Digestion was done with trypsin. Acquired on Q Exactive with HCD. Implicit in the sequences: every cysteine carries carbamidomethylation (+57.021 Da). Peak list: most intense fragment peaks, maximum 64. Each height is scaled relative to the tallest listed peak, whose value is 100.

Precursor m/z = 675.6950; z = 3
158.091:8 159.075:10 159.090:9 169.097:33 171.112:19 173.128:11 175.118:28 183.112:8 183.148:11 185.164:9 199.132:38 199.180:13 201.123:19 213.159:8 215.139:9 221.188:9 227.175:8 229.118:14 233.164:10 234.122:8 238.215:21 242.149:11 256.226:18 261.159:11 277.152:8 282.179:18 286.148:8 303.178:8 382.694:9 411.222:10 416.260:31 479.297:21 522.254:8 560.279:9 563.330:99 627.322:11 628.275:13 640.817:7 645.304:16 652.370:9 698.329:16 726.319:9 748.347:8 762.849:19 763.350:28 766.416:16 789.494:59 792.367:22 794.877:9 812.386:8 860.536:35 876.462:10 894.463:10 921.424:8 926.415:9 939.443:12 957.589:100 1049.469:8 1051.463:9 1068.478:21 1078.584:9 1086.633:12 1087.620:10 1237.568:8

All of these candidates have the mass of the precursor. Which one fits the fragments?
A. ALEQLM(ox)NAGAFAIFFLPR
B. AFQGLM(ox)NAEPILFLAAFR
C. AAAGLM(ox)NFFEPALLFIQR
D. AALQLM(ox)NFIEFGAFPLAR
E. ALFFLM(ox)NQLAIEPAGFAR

Answer: C

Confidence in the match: 0.99
What each peak is:
175.118 → y(1)
303.178 → y(2)
416.260 → y(3)
563.330 → y(4)
789.494 → y(6)
860.536 → y(7)
957.589 → y(8)
479.297 → y(8) 2+
1086.633 → y(9)
645.304 → b(7)
792.367 → b(8)
939.443 → b(9)
1068.478 → b(10)
158.091 → y(1)-NH3
286.148 → y(2)-NH3
628.275 → b(7)-NH3
921.424 → b(9)-H2O
1051.463 → b(10)-NH3
169.097 → internal-PA
171.112 → internal-GL
199.180 → internal-LL-CO
227.175 → internal-LL
233.164 → internal-LF-CO
242.149 → internal-IQ
261.159 → internal-LF
282.179 → internal-PAL
411.222 → internal-EPAL